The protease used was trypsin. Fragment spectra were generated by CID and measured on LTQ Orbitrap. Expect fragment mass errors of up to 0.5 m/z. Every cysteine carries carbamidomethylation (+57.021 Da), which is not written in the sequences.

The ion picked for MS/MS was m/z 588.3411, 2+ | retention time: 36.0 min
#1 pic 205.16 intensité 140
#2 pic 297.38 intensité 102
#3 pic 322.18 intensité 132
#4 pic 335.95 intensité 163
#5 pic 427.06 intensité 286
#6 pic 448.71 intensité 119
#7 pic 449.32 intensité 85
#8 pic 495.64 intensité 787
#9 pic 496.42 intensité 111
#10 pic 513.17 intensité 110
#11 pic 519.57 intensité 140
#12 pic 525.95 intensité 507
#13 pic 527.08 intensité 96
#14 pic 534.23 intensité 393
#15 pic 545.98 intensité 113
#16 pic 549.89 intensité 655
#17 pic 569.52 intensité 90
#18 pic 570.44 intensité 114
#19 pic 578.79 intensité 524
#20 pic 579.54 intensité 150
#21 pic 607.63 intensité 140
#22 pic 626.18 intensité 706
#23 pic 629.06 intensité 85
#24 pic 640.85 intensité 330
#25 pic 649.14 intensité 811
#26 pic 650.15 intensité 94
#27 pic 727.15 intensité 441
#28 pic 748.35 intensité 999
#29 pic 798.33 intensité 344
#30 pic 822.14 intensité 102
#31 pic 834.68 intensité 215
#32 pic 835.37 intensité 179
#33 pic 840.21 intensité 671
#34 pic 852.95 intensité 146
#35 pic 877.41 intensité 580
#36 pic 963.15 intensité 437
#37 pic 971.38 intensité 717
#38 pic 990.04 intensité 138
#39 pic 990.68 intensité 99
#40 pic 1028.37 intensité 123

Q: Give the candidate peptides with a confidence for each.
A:
#1 VLKTALTLMGE (prob. 99%)

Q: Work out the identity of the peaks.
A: 335.95: y3 +MGE; 549.89: y5 +TL; 835.37: y8 +TAL; 963.15: y9 +K; 513.17: b5; 626.18: b6 +L; 727.15: b7 +T; 840.21: b8 +L; 971.38: b9 +M; 1028.37: b10 +G

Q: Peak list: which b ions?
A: b5, b6, b7, b8, b9 and b10.

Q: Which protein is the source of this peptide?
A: PTS system cellobiose-specific IIB component (C8U37_12055, A0A2T5IDC5), residues 96 to 106.